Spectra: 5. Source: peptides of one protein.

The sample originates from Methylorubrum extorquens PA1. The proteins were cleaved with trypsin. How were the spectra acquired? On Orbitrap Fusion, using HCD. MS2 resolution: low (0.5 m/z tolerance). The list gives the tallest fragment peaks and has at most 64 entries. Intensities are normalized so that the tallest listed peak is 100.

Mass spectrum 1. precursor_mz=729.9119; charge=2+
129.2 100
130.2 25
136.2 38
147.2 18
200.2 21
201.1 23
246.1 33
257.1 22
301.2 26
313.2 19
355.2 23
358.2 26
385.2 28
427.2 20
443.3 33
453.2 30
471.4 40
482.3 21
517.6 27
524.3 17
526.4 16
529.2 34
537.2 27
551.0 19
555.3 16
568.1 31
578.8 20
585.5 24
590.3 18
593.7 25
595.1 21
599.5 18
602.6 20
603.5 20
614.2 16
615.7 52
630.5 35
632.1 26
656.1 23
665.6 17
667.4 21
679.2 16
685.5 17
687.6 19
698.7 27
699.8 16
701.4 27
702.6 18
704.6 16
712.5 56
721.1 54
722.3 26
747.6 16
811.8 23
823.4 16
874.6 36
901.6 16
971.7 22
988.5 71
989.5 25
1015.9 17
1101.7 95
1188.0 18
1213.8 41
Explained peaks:
ion	m/z
y1 +K	147.2
y2 +V	246.1
y5 +TGI	517.6
y8 +IED	874.6
y9 +N	988.5
y10 +I	1101.7
y11 2+ +K	615.7
b4	358.2
b5 +I	471.4
b6 +N	585.5
b7 +I	698.7
b12	1213.8
y1-H2O	129.2
b5-H2O	453.2
precursor-H2O 2+	721.1
b7 M+1	699.8
y9 M+1	989.5
Suggested sequence: TGAKINIEDTGIVK
Confidence: 0.99

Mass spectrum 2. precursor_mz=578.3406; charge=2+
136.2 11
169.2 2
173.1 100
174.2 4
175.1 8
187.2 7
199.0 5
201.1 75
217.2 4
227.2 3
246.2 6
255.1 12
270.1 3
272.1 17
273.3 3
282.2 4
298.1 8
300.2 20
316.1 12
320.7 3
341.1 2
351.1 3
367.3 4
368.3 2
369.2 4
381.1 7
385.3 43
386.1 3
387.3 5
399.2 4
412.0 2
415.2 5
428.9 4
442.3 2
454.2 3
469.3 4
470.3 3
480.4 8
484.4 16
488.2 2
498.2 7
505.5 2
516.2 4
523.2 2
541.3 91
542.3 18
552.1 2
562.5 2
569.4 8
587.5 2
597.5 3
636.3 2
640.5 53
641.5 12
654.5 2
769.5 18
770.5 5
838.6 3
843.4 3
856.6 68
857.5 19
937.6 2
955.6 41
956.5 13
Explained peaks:
ion	m/z
y1 +R	175.1
y3 +LP	385.3
y4 +V	484.4
y5 +G	541.3
y6 +V	640.5
y6 2+	320.7
y7 +E	769.5
y8 +S	856.6
y8 2+	428.9
y9 +V	955.6
b2 +SI	201.1
b3 +V	300.2
b4 +S	387.3
b5 +E	516.2
y2-NH3	255.1
y3-H2O	367.3
y8-H2O	838.6
y9-H2O	937.6
b3-H2O	282.2
b4-H2O	369.2
b7-H2O	654.5
a2	173.1
y2 or a3	272.1
precursor-H2O 2+	569.4
y3 M+1	386.1
y5 M+1	542.3
y6 M+1	641.5
y7 M+1	770.5
y8 M+1	857.5
y9 M+1	956.5
Suggested sequence: SIVSEVGVLPR
Confidence: 0.99

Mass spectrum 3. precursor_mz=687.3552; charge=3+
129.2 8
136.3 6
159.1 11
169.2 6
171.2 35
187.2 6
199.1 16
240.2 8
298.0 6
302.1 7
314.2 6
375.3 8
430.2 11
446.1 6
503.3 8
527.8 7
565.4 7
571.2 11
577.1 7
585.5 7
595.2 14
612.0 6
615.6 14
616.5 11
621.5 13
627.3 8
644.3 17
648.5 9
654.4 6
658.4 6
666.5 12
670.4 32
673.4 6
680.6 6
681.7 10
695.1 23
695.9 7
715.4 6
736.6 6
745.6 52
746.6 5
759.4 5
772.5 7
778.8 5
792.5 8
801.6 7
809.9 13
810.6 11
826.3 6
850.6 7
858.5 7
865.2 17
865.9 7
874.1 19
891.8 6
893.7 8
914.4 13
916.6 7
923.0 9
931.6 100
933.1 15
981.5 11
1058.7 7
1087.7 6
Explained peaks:
ion	m/z
y3 +AER	375.3
y4 +K	503.3
y9	1087.7
y11 2+ +ED	666.5
y12 2+ +G	695.1
y13 2+ +T	745.6
y14 2+ +E	809.9
y15 2+ +Q	874.1
y16 2+ +D	931.6
y16 3+	621.5
b2 +VV	199.1
b3 +D	314.2
b5 +QE	571.2
b8 +TGE	858.5
a2	171.2
a6	644.3
precursor-H2O 3+	681.7
Suggested sequence: VVDQETGEDLTEKLKAER
Confidence: 0.99

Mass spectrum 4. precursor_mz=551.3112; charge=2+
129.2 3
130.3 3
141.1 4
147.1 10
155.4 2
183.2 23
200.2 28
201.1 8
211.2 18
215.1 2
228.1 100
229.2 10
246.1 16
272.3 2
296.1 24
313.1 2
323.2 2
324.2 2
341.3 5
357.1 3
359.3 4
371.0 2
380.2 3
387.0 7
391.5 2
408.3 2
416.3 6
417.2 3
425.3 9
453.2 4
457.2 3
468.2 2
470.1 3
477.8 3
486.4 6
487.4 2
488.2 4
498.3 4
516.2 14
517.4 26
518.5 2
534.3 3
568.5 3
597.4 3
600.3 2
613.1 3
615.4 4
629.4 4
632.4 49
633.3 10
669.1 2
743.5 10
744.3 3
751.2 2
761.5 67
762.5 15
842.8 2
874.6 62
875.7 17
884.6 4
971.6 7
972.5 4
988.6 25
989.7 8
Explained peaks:
ion	m/z
y1 +K	147.1
y2 +V	246.1
y3 +I	359.3
y4 +G	416.3
y5 +T	517.4
y6 +D	632.4
y7 +E	761.5
y8 +I	874.6
y9 +N	988.6
b2 +IN	228.1
b7	743.5
y1-H2O	129.2
y6-NH3	615.4
y9-NH3	971.6
b2-NH3	211.2
b3-H2O	323.2
b3-NH3	324.2
b4-NH3	453.2
b5-NH3	568.5
a2	200.2
y5 M+1	518.5
y6 M+1	633.3
y7 M+1	762.5
y8 M+1	875.7
y9-NH3 M+1	972.5
y9 M+1	989.7
Suggested sequence: INIEDTGIVK
Confidence: 0.99

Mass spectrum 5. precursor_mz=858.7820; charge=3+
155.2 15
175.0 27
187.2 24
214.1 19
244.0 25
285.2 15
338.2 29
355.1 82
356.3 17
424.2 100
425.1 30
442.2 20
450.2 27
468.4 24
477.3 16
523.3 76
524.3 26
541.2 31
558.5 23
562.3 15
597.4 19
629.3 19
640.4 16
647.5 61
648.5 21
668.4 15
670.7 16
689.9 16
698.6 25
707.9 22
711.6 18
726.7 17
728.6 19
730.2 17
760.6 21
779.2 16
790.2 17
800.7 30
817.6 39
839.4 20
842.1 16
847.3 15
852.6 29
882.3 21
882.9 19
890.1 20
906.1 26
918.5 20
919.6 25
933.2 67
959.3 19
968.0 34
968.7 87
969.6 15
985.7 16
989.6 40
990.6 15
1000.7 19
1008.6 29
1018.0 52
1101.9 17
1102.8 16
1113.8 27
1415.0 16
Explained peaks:
ion	m/z
y2 +PK	244.0
y3 2+ +E	187.2
y5 +GK	558.5
y6 +A	629.3
y7 +V	728.6
y14 2+	707.9
y16 2+ +GE	800.7
y17 2+ +Y	882.3
y19 2+ +AT	968.0
y20 2+ +V	1018.0
b4	355.1
b5 +S	442.2
b6 +V	541.2
b7 +V	640.4
y14-H2O 2+	698.6
b4-NH3	338.2
b5-H2O	424.2
b6-H2O	523.3
a2	155.2
b23 2+ or y22-H2O 2+	1101.9
b4 M+1	356.3
b5-H2O M+1	425.1
b6-H2O M+1	524.3
Suggested sequence: (pyro)-QADGSVVATYGETTVLATVVAGKEPK
Confidence: 0.99

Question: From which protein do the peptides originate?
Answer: Polyribonucleotide nucleotidyltransferase (pnp, A9W8P8).

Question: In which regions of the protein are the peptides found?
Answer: QADGSVVATYGETTVLATVVAGKEPK (26-51), SIVSEVGVLPR (327-337), TGAKINIEDTGIVK (584-597), INIEDTGIVK (588-597), VVDQETGEDLTEKLKAER (692-709).

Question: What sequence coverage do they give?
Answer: Residue count: 69 covered of 745 total (9%).